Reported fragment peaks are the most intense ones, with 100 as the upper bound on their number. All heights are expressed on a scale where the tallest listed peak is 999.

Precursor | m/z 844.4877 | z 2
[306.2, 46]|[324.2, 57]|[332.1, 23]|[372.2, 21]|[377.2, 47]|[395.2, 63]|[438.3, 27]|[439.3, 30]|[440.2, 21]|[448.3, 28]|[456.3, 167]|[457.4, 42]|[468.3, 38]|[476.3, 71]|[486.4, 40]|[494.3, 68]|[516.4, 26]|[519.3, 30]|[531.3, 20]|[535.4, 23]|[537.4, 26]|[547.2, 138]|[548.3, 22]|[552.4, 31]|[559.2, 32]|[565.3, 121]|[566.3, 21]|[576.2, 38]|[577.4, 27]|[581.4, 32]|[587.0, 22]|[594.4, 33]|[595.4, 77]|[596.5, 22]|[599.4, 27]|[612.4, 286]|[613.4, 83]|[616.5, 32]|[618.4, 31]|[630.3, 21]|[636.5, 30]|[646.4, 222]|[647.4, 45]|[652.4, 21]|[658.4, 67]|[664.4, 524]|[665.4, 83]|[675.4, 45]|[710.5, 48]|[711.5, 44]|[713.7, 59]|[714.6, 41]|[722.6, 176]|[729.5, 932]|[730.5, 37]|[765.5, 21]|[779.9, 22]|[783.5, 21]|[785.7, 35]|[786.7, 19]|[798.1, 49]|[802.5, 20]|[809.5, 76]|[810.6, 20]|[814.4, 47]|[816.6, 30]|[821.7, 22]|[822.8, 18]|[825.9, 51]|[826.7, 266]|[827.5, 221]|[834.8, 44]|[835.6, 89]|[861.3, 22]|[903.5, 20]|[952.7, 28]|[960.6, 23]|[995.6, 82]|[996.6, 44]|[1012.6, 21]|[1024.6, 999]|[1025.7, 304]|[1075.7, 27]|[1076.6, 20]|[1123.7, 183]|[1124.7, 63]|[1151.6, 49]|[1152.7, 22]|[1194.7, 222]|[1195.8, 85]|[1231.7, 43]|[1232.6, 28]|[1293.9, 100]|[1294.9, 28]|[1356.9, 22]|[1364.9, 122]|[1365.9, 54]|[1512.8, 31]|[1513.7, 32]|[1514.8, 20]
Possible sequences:
- EH(+57.02)AVAVPAAGLVAIAGGK	long shot
- (+57.02)-EHAVAVPAAGLVAIAGGK	long shot
Observed mass: 1686.961 Da
Fragment assignments (best match): 516.4 [y_6] | 1024.6 [y_12] | 1123.7 [y_13] | 1194.7 [y_14] | 1293.9 [y_15] | 1364.9 [y_16] | 324.2 [b_2] | 395.2 [b_3] | 494.3 [b_4] | 565.3 [b_5] | 664.4 [b_6] | 903.5 [b_9] | 960.6 [b_10] | 1356.9 [b_14] | 710.5 [y_8-H2O] | 306.2 [b_2-H2O] | 377.2 [b_3-H2O] | 476.3 [b_4-H2O] | 547.2 [b_5-H2O] | 646.4 [b_6-H2O] | 814.4 [b_8-H2O] | 636.5 [a_6] | 835.6 [precursor-H2O 2+] | 548.3 [b_5-H2O 13C] | 566.3 [b_5 13C] | 665.4 [b_6 13C] | 1025.7 [y_12 13C] | 1124.7 [y_13 13C] | 1195.8 [y_14 13C] | 1294.9 [y_15 13C] | 1365.9 [y_16 13C]

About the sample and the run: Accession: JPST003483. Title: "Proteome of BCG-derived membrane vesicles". Sample organism: Mycobacterium tuberculosis variant bovis BCG. Sample details: strain: BCG; material: membrane vesicles; extract: SDS-PAGE in-gel tryptic digest. The peptides result from digestion with trypsin. The mass spectrometer used for acquisition was LTQ Orbitrap Velos Pro. Low-resolution MS/MS; allow 0.5 m/z on fragment masses.